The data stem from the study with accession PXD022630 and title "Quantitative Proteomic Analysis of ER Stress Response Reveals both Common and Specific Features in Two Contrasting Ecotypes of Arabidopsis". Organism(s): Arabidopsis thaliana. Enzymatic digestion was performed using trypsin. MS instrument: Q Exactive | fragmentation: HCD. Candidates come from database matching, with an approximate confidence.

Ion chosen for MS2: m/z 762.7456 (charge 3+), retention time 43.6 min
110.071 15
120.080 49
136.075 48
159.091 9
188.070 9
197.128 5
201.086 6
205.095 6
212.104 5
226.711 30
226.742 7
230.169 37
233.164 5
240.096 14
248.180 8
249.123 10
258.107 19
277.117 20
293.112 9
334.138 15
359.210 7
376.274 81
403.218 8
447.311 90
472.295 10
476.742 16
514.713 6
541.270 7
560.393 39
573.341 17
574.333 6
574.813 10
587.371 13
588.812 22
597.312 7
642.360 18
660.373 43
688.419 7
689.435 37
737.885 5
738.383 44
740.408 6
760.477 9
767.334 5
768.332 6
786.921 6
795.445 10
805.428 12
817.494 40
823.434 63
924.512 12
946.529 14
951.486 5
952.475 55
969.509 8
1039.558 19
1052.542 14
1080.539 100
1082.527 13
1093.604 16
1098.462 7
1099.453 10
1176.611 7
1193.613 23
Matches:
1. [+229.1629]-ELTSYEQIFEGAELAK[+229.1629] (almost certain)
Molecular formula: C98[13C]8H166N20[15N]2O33
Monoisotopic mass: 2285.2197 Da
Precursor mass error: -2.1 ppm
Cleavages seen: 15 of 15
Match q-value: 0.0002
Neutral mass: 2285.215 Da
Assignments: 376.274 [y1], 447.311 [y2], 560.393 [y3], 689.435 [y4], 760.477 [y5], 817.494 [y6], 946.529 [y7], 1093.604 [y8], 359.210 [b1], 472.295 [b2], 573.341 [b3], 660.373 [b4], 823.434 [b5], 952.475 [b6], 1080.539 [b7], 1193.613 [b8], 642.360 [b4-18], 805.428 [b5-18], 795.445 [a5], 1052.542 [a7], 201.086 [internal AE], 240.096 [internal EQ-18], 249.123 [internal FE-28], 258.107 [internal EQ], 277.117 [internal FE], 293.112 [internal YE], 334.138 [internal FEG], 120.080 [imm(F)], 136.075 [imm(Y)], 230.169 [tag ion]